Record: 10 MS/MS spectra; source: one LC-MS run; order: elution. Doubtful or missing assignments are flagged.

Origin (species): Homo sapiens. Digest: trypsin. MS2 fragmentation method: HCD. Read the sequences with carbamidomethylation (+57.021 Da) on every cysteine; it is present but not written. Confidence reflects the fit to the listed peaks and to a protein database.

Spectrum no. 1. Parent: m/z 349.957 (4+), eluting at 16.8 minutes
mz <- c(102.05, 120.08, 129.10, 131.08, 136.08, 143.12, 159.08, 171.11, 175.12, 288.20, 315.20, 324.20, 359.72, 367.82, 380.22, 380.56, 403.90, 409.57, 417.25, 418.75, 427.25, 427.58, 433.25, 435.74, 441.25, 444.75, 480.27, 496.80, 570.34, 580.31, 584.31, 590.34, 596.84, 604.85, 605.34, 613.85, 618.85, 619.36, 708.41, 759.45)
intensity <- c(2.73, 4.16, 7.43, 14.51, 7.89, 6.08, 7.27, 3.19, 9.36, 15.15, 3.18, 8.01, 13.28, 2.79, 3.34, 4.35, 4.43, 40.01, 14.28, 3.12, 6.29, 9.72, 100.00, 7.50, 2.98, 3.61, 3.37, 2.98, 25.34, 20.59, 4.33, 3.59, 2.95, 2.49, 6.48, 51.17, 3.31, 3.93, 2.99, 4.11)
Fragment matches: y1+ +R = 175.12 | y2+ +L = 288.20 | y3+ +E = 417.25 | y4+ +Y = 580.31 | y5+ +K = 708.41 | y6++ +K = 418.75 | y7++ +R = 496.80 | y8++ +F = 570.34 | y8+++ = 380.56 | y9++ +S = 613.85 | y9+++ = 409.57 | y10+++ +A = 433.25 | b2+ +VA = 171.11 | y9-H2O++ = 604.85 | y9-NH3++ = 605.34 | a2+ = 143.12 | internal AS-CO = 131.08 | internal AS = 159.08 | imm(E) = 102.05 | imm(F) = 120.08 | imm(Y) = 136.08
Hits: {"VASFRKKYELR": "99%"}
Formula: C64H105N19O16; Explained intensity: 78%; Cleavages seen: 10 of 10; Neutral mass: 1395.799 Da

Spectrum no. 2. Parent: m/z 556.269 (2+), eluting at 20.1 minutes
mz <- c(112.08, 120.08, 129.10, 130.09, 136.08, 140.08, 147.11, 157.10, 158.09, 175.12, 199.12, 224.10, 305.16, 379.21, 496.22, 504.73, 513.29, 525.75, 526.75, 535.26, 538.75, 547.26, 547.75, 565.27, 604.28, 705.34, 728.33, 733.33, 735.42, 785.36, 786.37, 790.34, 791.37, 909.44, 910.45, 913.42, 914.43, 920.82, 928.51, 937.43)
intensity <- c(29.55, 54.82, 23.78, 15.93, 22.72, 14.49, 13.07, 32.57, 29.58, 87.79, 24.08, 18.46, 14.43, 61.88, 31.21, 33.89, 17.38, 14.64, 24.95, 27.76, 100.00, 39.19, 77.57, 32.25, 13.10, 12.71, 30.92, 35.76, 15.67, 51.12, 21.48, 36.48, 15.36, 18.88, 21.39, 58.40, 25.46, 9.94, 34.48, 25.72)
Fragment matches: y1+ +R = 175.12 | y3+ +GF = 379.21 | y5+ +GE = 565.27 | y6+ +Y = 728.33 | y7+ +G = 785.36 | y8+ +Q = 913.42 | b1+ +[Acetyl]-R = 199.12 | b4+ +QGY = 547.26 | b5+ +G = 604.28 | b6+ +E = 733.33 | b7+ +G = 790.34 | y1-NH3+ = 158.09 | y2-NH3+ = 305.16 | precursor-NH3++ = 547.75 | imm(F) = 120.08 | imm(Y) = 136.08
Hits: {"[Acetyl]-RQGYGEGFR": "99%"}
Formula: C48H70N16O15; Explained intensity: 53%; Cleavages seen: 8 of 8; Neutral mass: 1110.523 Da

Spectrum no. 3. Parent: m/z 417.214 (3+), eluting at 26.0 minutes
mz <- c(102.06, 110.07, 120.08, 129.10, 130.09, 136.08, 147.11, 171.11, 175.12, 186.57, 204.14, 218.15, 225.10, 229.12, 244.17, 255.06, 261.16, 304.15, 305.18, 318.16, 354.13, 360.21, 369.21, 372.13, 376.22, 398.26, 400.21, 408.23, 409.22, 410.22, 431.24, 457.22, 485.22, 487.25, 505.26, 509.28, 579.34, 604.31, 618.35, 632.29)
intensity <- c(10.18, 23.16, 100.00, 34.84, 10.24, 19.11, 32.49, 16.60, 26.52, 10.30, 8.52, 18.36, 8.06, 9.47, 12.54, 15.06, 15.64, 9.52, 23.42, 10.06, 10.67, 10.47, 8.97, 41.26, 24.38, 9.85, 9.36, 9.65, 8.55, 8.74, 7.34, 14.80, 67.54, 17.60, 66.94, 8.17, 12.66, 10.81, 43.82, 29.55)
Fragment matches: y1+ +K = 147.11 | y2+ +A = 218.15 | y3+ +S = 305.18 | y4+ +A = 376.22 | y5+ +E = 505.26 | y6+ +I = 618.35 | b2+ +HS = 225.10 | b3+ +M[Oxidation] = 372.13 | b3++ = 186.57 | b4+ +L = 485.22 | b5+ +F = 632.29 | y1-H2O+ = 129.10 | y1-NH3+ = 130.09 | y5-H2O+ = 487.25 | y8-NH3++ = 431.24 | a4+ = 457.22 | internal LF = 261.16 | imm(E) = 102.06 | imm(H) = 110.07 | imm(F) = 120.08
Hits: {"HSM[Oxidation]LFIEASAK": "99%"}
Formula: C55H88N14O17S; Explained intensity: 72%; Cleavages seen: 9 of 10; Neutral mass: 1248.620 Da

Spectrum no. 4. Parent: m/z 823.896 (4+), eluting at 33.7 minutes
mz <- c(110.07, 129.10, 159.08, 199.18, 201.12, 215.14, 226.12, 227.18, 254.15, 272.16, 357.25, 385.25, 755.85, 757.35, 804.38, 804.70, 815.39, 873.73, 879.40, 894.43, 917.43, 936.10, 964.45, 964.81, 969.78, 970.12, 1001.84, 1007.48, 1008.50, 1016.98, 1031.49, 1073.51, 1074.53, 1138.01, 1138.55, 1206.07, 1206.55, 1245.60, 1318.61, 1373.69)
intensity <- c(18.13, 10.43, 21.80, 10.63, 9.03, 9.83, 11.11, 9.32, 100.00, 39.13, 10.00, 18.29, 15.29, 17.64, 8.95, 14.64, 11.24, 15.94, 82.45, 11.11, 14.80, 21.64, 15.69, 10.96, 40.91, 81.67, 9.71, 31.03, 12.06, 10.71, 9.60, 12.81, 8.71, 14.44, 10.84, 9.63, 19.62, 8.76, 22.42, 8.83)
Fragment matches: y6+ = 757.35 | y7+ +H = 894.43 | y8+ +H = 1031.49 | y12++ = 755.85 | y19++ = 1138.01 | y20++ +H = 1206.55 | y20+++ = 804.70 | y23+++ +LPQ = 917.43 | y25+++ +TG = 970.12 | y28+++ +SLL = 1074.53 | b2+ +AS = 159.08 | b3+ +L = 272.16 | b4+ +L = 385.25 | y1-H2O+ = 129.10 | y17-H2O++ = 1007.48 | b3-H2O+ = 254.15 | b20-NH3++ = 1073.51 | a4+ = 357.25 | internal LL-CO = 199.18 | internal SL = 201.12 | internal LT = 215.14 | internal PQ = 226.12 | internal LL = 227.18 | imm(H) = 110.07
Hits: {"ASLLTGLPQHQN[Deamidated]GMYGLHQDVHHFNSFDK": "70%", "ASLLTGLPQHQNGMYGLHQDVHHFNSFDK isolated at M+1": "10%", "ASLLTGLPQHQ[Deamidated]NGMYGLHQDVHHFNSFDK": "10%"}
Neutral mass: 3291.555 Da

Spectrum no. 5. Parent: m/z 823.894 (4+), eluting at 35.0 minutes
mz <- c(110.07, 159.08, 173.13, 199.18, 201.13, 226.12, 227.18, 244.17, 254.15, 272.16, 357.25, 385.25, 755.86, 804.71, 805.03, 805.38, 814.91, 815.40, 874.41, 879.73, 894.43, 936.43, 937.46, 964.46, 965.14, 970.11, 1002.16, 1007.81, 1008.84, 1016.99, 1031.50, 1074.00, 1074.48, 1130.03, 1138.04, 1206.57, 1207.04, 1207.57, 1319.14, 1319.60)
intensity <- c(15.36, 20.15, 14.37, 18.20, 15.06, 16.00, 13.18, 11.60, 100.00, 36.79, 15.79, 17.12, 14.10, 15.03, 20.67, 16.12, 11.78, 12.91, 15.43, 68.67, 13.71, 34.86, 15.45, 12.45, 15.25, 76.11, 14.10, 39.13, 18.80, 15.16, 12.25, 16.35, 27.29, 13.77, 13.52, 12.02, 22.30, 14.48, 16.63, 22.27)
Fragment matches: y22+++ = 879.73 | y24+++ +GL = 936.43 | y25+++ +T = 970.11 | y26+++ +L = 1007.81 | b2+ +AS = 159.08 | b3+ +L = 272.16 | b4+ +L = 385.25 | b3-H2O+ = 254.15 | a3+ = 244.17 | a4+ = 357.25 | internal SL-CO = 173.13 | internal LL-CO = 199.18 | internal SL = 201.13 | internal PQ = 226.12 | internal LL = 227.18 | imm(H) = 110.07
Hits: {"ASLLTGLPQHQN[Deamidated]GMYGLHQDVHHFNSFDK": "35%", "ASLLTGLPQHQNGMYGLHQDVHHFN[Deamidated]SFDK": "5%"}
Neutral mass: 3291.547 Da

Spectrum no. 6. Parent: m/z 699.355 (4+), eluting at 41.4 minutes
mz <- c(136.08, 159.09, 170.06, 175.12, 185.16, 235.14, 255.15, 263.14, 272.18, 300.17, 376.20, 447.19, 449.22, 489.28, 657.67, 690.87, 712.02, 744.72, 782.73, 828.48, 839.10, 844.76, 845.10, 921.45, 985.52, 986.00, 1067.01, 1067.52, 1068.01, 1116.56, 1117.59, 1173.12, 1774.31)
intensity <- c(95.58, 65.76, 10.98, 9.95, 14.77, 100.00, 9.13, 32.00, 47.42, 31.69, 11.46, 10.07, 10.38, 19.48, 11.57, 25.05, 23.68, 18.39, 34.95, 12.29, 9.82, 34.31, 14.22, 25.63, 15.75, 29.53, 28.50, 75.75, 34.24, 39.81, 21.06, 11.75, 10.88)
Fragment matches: y1+ +R = 175.12 | y3+ +SN = 376.20 | y4+ +L = 489.28 | y17++ = 1067.01 | y18++ +V = 1116.56 | y18+++ = 744.72 | y19++ +L = 1173.12 | b2+ +YV = 263.14 | b3+ +W = 449.22 | a2+ = 235.14 | internal WL-CO = 272.18 | internal WL = 300.17 | imm(Y) = 136.08 | imm(W) = 159.09 | y17++ isotope = 1067.52
Hits: {"YVWLVYEQDRPLKCDEPILSNR isolated at M+1": "55%", "YVWLVYEQ[Deamidated]DRPLKCDEPILSNR": "35%"}
Neutral mass: 2793.391 Da (M+1 peak)

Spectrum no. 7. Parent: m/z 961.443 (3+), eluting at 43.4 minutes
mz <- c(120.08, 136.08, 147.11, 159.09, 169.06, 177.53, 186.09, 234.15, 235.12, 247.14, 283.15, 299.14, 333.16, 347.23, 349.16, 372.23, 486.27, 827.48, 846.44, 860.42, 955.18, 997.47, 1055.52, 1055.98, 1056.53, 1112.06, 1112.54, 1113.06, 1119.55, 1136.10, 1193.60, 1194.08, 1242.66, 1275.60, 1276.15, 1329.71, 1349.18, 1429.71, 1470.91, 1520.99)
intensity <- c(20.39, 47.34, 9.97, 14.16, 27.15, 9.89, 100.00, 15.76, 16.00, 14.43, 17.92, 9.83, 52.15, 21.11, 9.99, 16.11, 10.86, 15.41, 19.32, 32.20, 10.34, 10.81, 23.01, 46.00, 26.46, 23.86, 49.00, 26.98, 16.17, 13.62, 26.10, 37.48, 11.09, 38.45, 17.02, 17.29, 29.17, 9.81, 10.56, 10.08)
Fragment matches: y1+ +K = 147.11 | y2+ +S = 234.15 | y3+ +L = 347.23 | y10+ = 1242.66 | y18++ = 1055.98 | y19++ +I = 1112.54 | y20++ +Y = 1194.08 | y21++ +Y = 1275.60 | b2+ +GQ = 186.09 | b3+ +F = 333.16 | b2-NH3+ = 169.06 | internal PH = 235.12 | imm(F) = 120.08 | imm(Y) = 136.08
Hits: {"GQFYYISDDTPHQ[Deamidated]SYDNLNYILSK": "55%", "GQFYYISDDTPHQSYDN[Deamidated]LNYILSK": "20%", "GQFYYISDDTPHQSYDNLN[Deamidated]YILSK": "15%"}
Neutral mass: 2881.307 Da

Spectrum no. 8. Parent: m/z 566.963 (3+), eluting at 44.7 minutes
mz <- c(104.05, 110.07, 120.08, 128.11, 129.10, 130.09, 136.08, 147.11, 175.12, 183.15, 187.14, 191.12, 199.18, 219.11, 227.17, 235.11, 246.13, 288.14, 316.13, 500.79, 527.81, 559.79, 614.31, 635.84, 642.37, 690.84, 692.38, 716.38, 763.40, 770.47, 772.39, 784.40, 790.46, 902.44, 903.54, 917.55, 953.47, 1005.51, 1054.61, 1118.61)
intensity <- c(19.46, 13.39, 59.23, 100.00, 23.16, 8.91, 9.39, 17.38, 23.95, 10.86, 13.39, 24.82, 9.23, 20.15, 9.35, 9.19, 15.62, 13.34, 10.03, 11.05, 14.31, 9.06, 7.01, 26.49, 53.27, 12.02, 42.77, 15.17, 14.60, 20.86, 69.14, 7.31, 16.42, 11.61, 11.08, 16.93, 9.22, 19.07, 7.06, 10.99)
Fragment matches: y1+ +R = 175.12 | y5+ = 642.37 | y6+ +K = 770.47 | y7+ +F = 917.55 | y8+ +H = 1054.61 | y8++ = 527.81 | y10++ +TD = 635.84 | y11++ +L = 692.38 | y12++ +C = 772.39 | b2+ +[Acetyl]-IC = 316.13 | y12-H2O++ = 763.40 | a1+ = 128.11 | a2+ = 288.14 | imm(H) = 110.07 | imm(F) = 120.08
Hits: {"[Acetyl]-ICLTDHFKPLWAR": "99%"}
Formula: C79H119N21O19S; Explained intensity: 59%; Cleavages seen: 8 of 12; Neutral mass: 1697.867 Da

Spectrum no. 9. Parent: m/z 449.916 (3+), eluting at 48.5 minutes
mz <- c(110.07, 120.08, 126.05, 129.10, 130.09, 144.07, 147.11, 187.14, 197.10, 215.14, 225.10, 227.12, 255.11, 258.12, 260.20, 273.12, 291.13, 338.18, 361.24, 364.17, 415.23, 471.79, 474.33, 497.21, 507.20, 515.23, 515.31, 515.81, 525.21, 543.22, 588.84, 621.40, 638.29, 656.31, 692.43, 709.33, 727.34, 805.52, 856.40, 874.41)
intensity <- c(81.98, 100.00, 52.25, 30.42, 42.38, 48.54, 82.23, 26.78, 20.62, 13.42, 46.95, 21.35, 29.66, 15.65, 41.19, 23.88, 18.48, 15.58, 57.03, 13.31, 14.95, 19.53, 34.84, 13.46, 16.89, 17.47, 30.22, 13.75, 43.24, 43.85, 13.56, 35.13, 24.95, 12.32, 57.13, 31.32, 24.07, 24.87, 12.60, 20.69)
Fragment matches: y1+ +K = 147.11 | y2+ +I = 260.20 | y3+ +T = 361.24 | y4+ +L = 474.33 | y5+ +F = 621.40 | y6+ +A = 692.43 | y7+ +I = 805.52 | y8++ +H = 471.79 | y10++ +FS = 588.84 | b4+ = 543.22 | b5+ +I = 656.31 | b6+ +A = 727.34 | b6++ = 364.17 | b7+ +F = 874.41 | y1-H2O+ = 129.10 | y1-NH3+ = 130.09 | b4-H2O+ = 525.21 | b5-H2O+ = 638.29 | b6-H2O+ = 709.33 | b7-H2O+ = 856.40 | a1+ = 144.07 | a2+ = 291.13 | internal LT-CO = 187.14 | internal SH-CO = 197.10 | internal LT = 215.14 | internal SH = 225.10 | internal SHI = 338.18 | imm(H) = 110.07 | imm(F) = 120.08
Hits: {"[Acetyl]-EFSHIAFLTIK": "99%"}
Formula: C65H98N14O17; Explained intensity: 81%; Cleavages seen: 9 of 10; Neutral mass: 1346.726 Da

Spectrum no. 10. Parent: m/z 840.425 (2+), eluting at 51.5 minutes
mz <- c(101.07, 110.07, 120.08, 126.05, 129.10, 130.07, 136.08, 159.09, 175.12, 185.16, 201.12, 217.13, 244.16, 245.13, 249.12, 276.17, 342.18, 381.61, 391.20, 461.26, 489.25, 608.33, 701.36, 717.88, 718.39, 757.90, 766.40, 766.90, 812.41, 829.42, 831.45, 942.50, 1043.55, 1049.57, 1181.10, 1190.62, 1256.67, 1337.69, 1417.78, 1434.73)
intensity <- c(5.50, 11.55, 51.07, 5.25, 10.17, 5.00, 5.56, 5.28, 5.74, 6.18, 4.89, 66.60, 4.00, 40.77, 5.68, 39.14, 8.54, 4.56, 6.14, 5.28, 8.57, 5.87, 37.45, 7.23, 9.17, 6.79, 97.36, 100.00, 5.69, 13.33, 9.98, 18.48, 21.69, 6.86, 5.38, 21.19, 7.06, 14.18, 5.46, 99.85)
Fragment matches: y1+ +R = 175.12 | y2+ +T = 276.17 | y3+ +D = 391.20 | y6+ +PNV = 701.36 | y7+ +Q = 829.42 | y8+ +L = 942.50 | y9+ +T = 1043.55 | y10+ +F = 1190.62 | y11+ +F = 1337.69 | y12+ +P = 1434.73 | y12++ = 717.88 | y13++ +P = 766.40 | b2+ +FP = 245.13 | b3+ +P = 342.18 | b4+ +F = 489.25 | a2+ = 217.13 | a4+ = 461.26 | imm(Q) = 101.07 | imm(F) = 120.08 | y13++ isotope = 766.90
Hits: {"FPPFFTLQPNVDTR isolated at M+1": "90%"}
Formula: C80H115N19O21; Explained intensity: 84%; Cleavages seen: 11 of 13; Neutral mass: 1678.835 Da (M+1 peak)